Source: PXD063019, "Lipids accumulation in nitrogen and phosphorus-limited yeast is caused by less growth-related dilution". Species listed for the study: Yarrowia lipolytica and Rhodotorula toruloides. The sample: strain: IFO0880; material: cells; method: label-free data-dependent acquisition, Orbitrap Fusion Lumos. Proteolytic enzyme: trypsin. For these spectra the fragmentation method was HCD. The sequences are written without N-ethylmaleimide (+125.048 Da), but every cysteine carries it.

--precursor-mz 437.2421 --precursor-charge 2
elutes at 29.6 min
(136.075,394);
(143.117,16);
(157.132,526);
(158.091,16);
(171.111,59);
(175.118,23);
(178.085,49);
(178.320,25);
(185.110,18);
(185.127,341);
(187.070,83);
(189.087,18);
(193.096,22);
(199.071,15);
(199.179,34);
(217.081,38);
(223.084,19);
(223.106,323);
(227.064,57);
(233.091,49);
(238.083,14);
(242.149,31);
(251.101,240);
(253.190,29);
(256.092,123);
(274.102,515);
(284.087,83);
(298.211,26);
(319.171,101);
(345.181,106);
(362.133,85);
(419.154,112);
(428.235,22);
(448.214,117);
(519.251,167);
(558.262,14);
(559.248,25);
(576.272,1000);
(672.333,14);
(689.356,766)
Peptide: ALLGAESGR
Estimated probability: 0.99
Modifications: none
Elemental formula: C36H64N12O13
Monoisotopic mass: 872.4716 Da
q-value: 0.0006
Residues the ladder does not order: A1-L2, S7-G8
What each peak is: 143.117 (int LG-CO), 157.132 (a2), 158.091 (y1-NH3), 171.111 (int LG), 175.118 (y1), 185.127 (b2), 189.087 (int ES-CO), 199.071 (int ES-H2O), 217.081 (int ES), 242.149 (int LGA), 256.092 (int ESG-H2O), 274.102 (int ESG), 298.211 (b3), 319.171 (y3), 345.181 (y7++), 428.235 (parent-H2O++), 448.214 (y4), 519.251 (y5), 558.262 (y6-H2O), 559.248 (y6-NH3), 576.272 (y6), 672.333 (y7-NH3), 689.356 (y7)